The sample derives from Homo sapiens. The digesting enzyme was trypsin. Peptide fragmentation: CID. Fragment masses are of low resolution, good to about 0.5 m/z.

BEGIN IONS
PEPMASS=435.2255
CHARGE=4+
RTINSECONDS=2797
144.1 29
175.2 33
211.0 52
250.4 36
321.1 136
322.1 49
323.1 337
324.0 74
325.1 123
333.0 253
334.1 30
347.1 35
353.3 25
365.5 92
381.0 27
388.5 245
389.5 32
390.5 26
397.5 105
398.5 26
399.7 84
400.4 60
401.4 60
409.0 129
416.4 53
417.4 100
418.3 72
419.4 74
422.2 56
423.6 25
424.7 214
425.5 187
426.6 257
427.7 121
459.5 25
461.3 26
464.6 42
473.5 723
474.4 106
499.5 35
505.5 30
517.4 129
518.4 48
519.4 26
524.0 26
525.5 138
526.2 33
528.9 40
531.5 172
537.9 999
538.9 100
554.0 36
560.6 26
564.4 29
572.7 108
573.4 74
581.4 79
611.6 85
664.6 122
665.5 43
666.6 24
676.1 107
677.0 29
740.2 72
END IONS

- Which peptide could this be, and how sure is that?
  KMAGEM[Oxidation]AEGLRYIPR (prob. 0.95)

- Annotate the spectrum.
  175.2 is y1 | 333.0 is b6^2 | 388.5 is b4 | 389.5 is b4 M+1 | 517.4 is b5 | 518.4 is b5 M+1 | 611.6 is y10^2 | 664.6 is b6 | 665.5 is b6 M+1 | 676.1 is y11^2 | 740.2 is y13^2

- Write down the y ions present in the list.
  y1, y10, y11 and y13.

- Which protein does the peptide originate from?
  Fractalkine (CX3CL1, P78423), residues 371 to 385.

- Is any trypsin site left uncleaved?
  Cleavage was missed after K1 and R11, for a total of 2.